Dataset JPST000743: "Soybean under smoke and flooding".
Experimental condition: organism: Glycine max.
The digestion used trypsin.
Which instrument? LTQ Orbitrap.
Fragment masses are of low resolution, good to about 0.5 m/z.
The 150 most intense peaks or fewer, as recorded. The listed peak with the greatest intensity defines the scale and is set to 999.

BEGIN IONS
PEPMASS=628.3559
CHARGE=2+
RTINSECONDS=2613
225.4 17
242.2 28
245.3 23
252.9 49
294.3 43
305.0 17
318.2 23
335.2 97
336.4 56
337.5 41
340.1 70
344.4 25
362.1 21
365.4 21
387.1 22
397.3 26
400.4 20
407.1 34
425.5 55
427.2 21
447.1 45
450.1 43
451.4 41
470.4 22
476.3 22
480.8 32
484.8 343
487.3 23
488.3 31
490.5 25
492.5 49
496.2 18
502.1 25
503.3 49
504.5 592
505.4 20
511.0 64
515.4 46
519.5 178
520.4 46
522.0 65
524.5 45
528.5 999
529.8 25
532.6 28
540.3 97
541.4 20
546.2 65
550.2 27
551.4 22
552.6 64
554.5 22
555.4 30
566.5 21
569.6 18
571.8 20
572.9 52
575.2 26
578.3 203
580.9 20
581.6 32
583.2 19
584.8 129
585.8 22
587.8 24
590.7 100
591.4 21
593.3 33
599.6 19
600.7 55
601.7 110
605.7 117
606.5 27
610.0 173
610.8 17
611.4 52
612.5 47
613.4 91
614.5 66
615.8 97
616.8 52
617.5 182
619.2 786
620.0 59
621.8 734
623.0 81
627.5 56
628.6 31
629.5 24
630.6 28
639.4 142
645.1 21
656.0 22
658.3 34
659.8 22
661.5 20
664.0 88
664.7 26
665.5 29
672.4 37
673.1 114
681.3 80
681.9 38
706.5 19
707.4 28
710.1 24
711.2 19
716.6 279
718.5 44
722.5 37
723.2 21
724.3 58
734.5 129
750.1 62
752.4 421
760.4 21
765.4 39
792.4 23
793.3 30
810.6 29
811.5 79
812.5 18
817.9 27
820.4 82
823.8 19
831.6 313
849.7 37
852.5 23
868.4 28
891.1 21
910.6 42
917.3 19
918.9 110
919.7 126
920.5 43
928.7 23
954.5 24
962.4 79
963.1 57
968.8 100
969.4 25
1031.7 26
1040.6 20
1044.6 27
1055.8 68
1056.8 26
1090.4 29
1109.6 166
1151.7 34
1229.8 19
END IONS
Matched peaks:
528.5,y9(2+)
619.2,precursor-H2O(2+)
504.5,y4
752.4,b7
484.8,y8(2+)
831.6,y7
716.6,y6
617.5,y5
519.5,y9-H2O(2+)
1109.6,b10
639.4,b6
584.8,y10(2+)
734.5,b7-H2O
968.8,y8
540.3,b5
294.3,y2
397.3,a4
541.4,b5 M+1
505.4,y4 M+1
Putative IDs: {"SLSHDVIPLFK": "very strong, 99%"}
Formula: C59H94N14O16; Cleavages seen: 9 of 10; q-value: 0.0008; Order not fixed by the main ion series: P8-L9